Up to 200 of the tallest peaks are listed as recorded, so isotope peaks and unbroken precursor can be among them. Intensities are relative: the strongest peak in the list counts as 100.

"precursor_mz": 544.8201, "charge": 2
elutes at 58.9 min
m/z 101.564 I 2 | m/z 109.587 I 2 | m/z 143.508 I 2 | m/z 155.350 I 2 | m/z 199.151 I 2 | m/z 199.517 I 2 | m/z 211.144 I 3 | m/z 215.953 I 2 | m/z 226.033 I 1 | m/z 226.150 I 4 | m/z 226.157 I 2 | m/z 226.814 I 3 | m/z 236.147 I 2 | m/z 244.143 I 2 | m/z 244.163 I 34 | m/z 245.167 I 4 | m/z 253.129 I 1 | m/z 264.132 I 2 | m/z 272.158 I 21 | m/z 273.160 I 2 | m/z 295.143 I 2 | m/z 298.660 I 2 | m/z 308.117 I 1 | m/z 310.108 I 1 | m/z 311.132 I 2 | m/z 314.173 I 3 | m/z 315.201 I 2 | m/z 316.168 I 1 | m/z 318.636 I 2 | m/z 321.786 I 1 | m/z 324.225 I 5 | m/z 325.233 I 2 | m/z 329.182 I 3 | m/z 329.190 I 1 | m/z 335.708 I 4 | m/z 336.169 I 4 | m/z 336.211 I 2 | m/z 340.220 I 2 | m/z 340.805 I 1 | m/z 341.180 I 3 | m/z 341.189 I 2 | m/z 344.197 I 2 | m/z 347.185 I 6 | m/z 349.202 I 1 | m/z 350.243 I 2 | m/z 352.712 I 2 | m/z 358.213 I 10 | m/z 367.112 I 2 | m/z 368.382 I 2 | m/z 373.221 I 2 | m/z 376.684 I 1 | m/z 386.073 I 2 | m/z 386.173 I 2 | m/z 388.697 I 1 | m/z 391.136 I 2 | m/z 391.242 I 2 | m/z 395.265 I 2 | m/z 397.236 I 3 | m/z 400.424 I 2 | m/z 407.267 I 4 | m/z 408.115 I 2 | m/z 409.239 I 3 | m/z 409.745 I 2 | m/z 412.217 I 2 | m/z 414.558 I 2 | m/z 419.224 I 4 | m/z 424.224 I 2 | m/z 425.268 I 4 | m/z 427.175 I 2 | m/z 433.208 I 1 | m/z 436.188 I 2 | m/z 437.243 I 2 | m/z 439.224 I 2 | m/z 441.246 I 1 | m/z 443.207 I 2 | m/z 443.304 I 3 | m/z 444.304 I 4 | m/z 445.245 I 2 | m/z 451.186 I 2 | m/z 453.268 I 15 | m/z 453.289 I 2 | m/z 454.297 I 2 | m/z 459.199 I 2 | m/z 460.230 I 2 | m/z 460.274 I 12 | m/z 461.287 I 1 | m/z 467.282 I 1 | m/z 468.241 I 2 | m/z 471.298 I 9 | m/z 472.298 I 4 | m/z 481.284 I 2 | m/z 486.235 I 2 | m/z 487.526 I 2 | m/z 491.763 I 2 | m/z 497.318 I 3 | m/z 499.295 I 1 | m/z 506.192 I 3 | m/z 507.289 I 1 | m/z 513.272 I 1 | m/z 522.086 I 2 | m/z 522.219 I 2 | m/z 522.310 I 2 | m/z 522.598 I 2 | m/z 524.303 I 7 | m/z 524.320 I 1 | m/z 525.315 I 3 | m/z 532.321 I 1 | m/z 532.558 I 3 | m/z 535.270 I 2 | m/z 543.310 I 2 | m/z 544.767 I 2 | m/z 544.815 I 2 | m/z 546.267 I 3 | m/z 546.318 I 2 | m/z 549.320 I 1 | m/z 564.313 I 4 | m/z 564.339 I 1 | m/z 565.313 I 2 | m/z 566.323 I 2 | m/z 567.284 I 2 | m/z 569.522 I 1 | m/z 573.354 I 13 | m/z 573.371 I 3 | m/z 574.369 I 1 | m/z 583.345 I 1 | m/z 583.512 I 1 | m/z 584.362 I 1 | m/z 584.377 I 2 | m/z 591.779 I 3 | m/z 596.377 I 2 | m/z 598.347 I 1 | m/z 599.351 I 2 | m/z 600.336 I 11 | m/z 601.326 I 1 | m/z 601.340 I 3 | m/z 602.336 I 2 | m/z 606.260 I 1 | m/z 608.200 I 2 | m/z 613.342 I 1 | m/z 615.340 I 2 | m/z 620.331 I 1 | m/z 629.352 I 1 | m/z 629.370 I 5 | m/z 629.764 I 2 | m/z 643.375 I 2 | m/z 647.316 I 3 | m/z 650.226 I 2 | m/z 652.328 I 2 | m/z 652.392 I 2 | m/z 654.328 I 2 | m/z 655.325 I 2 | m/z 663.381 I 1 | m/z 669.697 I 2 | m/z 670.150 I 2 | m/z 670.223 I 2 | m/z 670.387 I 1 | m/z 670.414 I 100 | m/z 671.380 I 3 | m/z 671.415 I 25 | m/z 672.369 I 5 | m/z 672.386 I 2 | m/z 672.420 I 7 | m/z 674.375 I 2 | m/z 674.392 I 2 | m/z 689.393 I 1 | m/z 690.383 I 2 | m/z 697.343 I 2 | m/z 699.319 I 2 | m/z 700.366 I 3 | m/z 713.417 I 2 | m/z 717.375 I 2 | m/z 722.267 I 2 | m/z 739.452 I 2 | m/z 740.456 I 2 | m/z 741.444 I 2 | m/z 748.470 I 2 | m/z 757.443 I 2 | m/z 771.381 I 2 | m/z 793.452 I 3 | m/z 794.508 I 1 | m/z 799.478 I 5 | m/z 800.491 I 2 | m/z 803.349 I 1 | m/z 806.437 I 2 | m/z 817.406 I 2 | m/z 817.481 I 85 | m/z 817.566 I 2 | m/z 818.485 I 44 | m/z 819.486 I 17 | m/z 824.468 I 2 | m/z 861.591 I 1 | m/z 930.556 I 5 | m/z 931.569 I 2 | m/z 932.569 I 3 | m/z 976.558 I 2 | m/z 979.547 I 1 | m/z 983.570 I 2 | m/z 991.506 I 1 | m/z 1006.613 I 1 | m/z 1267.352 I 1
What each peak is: 211.144 = int PL, 244.163 = a2, 245.167 = a2 isotope, 272.158 = b2, 273.160 = b2 isotope, 324.225 = int PLI, 329.182 = y3-H2O, 335.708 = y6++, 336.211 = y6++ isotope, 347.185 = y3, 409.239 = y7++, 419.224 = b3, 453.268 = int PLIE, 460.274 = y4, 524.303 = int PLIEA, 544.815 = precursor++, 573.354 = y5, 629.370 = b5, 652.392 = y6-H2O, 670.414 = y6, 671.415 = y6 isotope, 672.420 = y6 2nd isotope, 799.478 = y7-H2O, 817.481 = y7, 818.485 = y7 isotope, 819.486 = y7 2nd isotope, 930.556 = y8
Leading candidate: (cam)-TLFPLIEAK, 0.75
Observed mass: 1087.626 Da

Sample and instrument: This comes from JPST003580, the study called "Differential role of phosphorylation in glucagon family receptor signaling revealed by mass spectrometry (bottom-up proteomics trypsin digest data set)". The sample was obtained from Homo sapiens. Sample conditions: strain: FreeStyle 293-F; material: cells; treatment: biotinylated GCGR antagonist; dose: 1 µM; time: 10 min. The peptides come from proteins digested with trypsin.